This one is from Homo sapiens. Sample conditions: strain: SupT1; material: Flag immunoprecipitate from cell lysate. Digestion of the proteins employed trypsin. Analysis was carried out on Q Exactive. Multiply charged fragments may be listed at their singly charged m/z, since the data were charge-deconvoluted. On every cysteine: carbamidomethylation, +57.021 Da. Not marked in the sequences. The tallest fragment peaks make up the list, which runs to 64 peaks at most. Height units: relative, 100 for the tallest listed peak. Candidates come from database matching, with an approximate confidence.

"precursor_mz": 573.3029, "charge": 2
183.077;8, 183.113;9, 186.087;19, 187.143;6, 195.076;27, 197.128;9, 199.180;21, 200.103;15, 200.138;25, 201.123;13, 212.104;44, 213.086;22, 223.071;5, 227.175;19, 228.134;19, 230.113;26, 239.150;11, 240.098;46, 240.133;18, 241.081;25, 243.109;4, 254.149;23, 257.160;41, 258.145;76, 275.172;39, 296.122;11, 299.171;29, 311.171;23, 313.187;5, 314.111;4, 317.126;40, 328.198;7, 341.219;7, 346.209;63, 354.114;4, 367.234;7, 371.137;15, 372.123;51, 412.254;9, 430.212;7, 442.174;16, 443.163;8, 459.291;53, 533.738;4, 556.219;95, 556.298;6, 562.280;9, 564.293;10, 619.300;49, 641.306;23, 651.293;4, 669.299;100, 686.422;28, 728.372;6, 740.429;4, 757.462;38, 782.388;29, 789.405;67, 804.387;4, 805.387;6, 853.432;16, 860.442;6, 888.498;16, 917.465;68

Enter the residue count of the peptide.
Number of residues: 10.

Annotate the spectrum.
275.172 (y2), 346.209 (y3), 459.291 (y4), 686.422 (y6), 757.462 (y7), 888.498 (y8), 257.160 (y2-H2O), 258.145 (y2-NH3), 328.198 (y3-H2O), 740.429 (y7-NH3), 240.098 (b2-H2O), 241.081 (b2-NH3), 371.137 (b3-H2O), 372.123 (b3-NH3), 442.174 (b4-H2O), 443.163 (b4-NH3), 556.219 (b5-H2O), 669.299 (b6-H2O), 782.388 (b7-H2O), 853.432 (b8-H2O), 230.113 (a2), 564.293 (p-H2O++), 186.087 (int. AN), 199.180 (int. IL-CO), 200.103 (int. AQ), 200.138 (int. NI-CO), 227.175 (int. IL), 228.134 (int. NI), 299.171 (int. ANI), 313.187 (int. LAQ), 317.126 (int. MAN), 341.219 (int. NIL), 412.254 (int. ANIL), 430.212 (int. MANI)

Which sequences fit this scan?
QEMANILAQK
Reliability: 0.99
Other contenders: none in contention

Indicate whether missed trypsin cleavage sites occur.
The peptide contains none.